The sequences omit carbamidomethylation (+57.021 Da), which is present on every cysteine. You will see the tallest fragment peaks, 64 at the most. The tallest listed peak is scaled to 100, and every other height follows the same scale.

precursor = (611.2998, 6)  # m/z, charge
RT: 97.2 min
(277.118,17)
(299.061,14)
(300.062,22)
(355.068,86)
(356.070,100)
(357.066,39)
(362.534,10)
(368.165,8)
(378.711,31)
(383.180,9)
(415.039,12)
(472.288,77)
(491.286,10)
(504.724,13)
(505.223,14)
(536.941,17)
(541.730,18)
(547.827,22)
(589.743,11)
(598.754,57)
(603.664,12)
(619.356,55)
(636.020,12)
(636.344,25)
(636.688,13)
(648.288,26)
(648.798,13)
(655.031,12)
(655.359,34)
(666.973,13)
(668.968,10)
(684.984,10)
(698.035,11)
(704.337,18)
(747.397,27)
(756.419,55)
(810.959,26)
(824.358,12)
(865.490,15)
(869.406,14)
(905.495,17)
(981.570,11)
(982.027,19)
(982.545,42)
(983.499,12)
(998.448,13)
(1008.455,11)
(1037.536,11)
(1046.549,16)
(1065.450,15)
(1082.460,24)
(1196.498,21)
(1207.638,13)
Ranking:
- MGPTSHVNEENVEFEGPSTPTRGDLPKHFPTVR - fairly high, 90%
Modifications: none | Formula: C159H244N46O52S | Share of listed intensity explained: 45% | Cleavages seen: 13 of 32 | Taxon: Trypanosoma cruzi | Measured neutral mass: 3661.755 Da | Stretches of unproven order: M1-E10, E13-F14, S18-T19, P20-D24, P26-K27, P30-R33
Identified fragments:
277.118	int EF
378.711	y6^2+
472.288	y4
491.286	y8^2+
541.730	b10^2+
547.827	y9^2+
589.743	b11-H2O^2+
598.754	b11^2+
603.664	y16^3+
619.356	y5
636.020	y17^3+
648.288	b12^2+
655.031	y18^3+
698.035	y19^3+
756.419	y6
810.959	y14^2+
981.570	y8
982.027	y18^2+
1037.536	y19-H2O^2+
1046.549	y19^2+
1082.460	b10
1196.498	b11

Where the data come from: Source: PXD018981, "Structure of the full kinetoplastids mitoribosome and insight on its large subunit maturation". The study's record names Leishmania tarentolae and Trypanosoma cruzi cruzi. Cleavage enzyme: trypsin. Measured on Q Exactive.